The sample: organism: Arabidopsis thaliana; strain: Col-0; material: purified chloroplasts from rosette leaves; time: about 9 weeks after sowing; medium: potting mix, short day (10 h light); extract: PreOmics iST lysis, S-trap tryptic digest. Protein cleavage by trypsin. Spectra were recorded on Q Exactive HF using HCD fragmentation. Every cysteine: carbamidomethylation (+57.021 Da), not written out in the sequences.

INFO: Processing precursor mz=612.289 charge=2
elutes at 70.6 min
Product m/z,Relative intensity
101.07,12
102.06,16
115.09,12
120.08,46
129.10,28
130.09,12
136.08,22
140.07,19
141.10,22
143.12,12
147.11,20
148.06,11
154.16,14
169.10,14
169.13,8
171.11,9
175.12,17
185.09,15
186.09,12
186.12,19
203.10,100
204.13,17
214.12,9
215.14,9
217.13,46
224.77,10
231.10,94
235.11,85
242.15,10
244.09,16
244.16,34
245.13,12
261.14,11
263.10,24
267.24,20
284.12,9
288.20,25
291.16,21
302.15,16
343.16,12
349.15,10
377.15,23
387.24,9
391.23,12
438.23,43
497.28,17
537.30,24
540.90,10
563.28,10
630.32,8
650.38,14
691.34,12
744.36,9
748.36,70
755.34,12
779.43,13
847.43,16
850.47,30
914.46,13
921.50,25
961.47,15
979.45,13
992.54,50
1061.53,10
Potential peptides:
1. DFNVGQGDFPK	high
Molecular formula: C55H78N14O18; Monoisotopic mass: 1222.5619 Da; Share of listed intensity explained: 31%; Stretches of unproven order: D1-F2, G7-D8
Ions assigned: 101.07 = imm(Q), 120.08 = imm(F), 129.10 = y1-18, 130.09 = y1-17, 147.11 = y1, 235.11 = a2, 244.16 = y2, 263.10 = b2, 349.15 = a3, 377.15 = b3, 391.23 = y3, 563.28 = y5, 691.34 = y6, 748.36 = y7, 847.43 = y8, 961.47 = y9
Likely interfering peptide: TEAAAEIVFSGK (2+), giving 204.13 = y2, 231.10 = b2, 291.16 = y3, 438.23 = y4, 537.30 = y5, 650.38 = y6, 779.43 = y7, 850.47 = y8, 921.50 = y9, 992.54 = y10